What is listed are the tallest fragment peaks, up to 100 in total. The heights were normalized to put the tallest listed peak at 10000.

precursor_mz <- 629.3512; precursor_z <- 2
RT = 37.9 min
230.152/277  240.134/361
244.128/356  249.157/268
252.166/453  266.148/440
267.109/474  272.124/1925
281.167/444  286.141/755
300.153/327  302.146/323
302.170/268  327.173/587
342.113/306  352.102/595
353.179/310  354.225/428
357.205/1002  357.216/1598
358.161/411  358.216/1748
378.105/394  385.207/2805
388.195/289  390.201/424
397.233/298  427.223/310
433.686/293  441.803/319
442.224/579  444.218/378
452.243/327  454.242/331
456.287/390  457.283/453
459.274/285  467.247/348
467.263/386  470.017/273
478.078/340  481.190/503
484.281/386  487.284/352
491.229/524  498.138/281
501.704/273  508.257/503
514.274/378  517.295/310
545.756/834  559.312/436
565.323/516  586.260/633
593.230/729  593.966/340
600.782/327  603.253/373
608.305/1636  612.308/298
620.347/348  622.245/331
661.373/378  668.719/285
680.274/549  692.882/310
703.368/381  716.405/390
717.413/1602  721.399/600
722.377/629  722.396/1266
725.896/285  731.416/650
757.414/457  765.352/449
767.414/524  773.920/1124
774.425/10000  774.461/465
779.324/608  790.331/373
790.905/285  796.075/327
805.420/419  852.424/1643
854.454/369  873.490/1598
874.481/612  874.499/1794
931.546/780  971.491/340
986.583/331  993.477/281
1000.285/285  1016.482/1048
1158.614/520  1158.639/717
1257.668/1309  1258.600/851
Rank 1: VGDLVGGTWVVR (90%)
Elemental formula: C57H92N16O16
Calculated mass: 1256.6877 Da
Error: +0.1 ppm
Source protein: RDD family membrane protein (CCNA_00604, A0A0H3C5U9)
Protein positions: 179-190
Protein's organism: Caulobacter vibrioides
Observed mass: 1256.688 Da
Residues the ladder does not order: G2-D3, G7-R12
Identified fragments: 244.13 a3 | 272.12 b3 | 286.14 internal GDL | 357.22 a4 | 385.21 b4 | 484.28 b5 | 620.35 prec-H2O++ | 717.41 y6 | 757.41 y7-NH3 | 774.43 y7 | 873.49 y8 | 986.58 y9 | 1158.64 y11

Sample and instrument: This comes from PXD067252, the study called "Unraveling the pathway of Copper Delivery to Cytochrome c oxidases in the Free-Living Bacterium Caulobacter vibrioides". The sample was obtained from Caulobacter vibrioides NA1000. Recorded for this sample: strain: NA1000; material: whole cells. Enzyme: trypsin. The measurements were made on timsTOF Pro.